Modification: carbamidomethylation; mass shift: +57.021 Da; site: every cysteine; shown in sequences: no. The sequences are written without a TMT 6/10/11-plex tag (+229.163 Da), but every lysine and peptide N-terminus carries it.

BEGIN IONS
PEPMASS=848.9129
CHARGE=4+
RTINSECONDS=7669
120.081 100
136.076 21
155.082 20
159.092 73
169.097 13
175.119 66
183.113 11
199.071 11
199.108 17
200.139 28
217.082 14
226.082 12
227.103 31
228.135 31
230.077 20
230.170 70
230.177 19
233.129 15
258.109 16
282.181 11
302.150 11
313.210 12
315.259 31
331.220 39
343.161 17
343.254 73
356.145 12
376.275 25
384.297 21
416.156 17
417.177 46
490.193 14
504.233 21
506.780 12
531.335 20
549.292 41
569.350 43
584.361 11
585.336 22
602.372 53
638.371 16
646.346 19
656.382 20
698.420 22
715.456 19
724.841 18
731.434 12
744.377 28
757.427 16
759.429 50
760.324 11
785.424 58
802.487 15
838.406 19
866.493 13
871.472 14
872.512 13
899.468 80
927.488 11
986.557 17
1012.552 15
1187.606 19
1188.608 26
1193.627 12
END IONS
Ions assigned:
imm. F: 120.081
imm. W: 159.092
y_1: 175.119
int ES-H2O: 199.071
int PE-CO: 199.108
int NL-CO: 200.139
int ES: 217.082
int PE: 227.103
int NL: 228.135
int DN: 230.077
tag ion: 230.170
int QE: 258.109
y_2-H2O: 313.210
a_1: 315.259
y_2: 331.220
int DNL: 343.161
b_1: 343.254
int WDN: 416.156
y_8(2+): 504.233
b_3: 569.350
b_4-H2O: 638.371
b_4: 656.382
y_13(2+): 724.841
a_5: 757.427
y_6-NH3: 760.324
b_5: 785.424
y_15(2+): 838.406
a_6: 871.472
b_6: 899.468
b_7: 1012.552
Call: LPESENLQEFWDNLIGGVDMVTDDDRR
Reliability: 0.90
Modifications: only the fixed ones
Formula: C143[13C]4H227N38[15N]O51S
Monoisotopic mass: 3391.6193 Da
Explained intensity: 59%
Bond coverage: 11 of 26
Protein: Fatty acid synthase (FASN, P49327)
Observed mass: 3391.622 Da
Order not fixed by the main ion series: P2-E3, Q8-D12, N13-L14, I15-D19, M20-D25

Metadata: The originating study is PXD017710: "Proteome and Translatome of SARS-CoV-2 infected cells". The sample material stems from Homo sapiens. Sample conditions: run type: fraction series; material: cells; fraction: 5. Protein digestion was performed with trypsin. Measured on Q Exactive HF (HCD).